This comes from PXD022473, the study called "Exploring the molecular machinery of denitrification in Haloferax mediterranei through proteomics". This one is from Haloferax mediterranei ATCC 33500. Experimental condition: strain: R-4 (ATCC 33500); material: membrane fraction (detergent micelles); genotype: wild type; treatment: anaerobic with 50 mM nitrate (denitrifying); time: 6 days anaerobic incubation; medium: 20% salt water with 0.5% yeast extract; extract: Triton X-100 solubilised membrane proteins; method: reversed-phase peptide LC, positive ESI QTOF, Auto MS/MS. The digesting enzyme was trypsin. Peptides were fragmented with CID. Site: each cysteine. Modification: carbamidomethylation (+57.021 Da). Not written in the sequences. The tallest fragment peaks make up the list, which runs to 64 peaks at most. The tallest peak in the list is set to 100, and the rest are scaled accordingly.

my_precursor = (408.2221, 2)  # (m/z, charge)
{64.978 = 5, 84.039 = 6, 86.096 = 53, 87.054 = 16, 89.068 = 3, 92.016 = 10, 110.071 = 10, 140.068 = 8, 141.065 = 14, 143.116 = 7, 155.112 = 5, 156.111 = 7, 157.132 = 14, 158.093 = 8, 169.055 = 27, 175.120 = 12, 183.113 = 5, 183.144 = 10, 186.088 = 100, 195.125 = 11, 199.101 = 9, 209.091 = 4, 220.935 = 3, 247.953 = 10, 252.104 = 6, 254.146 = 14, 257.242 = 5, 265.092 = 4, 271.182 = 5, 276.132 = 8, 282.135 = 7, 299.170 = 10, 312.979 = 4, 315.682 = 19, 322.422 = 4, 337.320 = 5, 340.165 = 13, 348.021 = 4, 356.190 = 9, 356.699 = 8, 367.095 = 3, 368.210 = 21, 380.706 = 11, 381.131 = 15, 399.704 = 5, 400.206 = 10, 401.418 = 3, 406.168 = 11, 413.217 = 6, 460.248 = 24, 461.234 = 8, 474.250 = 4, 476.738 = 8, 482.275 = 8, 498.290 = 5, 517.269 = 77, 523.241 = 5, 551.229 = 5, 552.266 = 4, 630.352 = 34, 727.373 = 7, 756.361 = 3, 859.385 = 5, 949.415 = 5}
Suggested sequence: ANIGGLDR
How sure: 0.99
Elemental formula: C33H58N12O12
Matched intensity: 49%
Protein: C4-dicarboxylate ABC transporter permease (HFX_2976, I3R8T0)
Ion assignments: 186.088 is b(2), 517.269 is y(5), 86.096 is L/I immonium, 630.352 is y(6), 460.248 is y(4), 315.682 is y(6)++, 87.054 is N immonium, 175.120 is y(1), 299.170 is b(3), 356.190 is b(4), 158.093 is a(2), 727.373 is y(7)-NH3, 413.217 is b(5), 399.704 is precursor-NH3++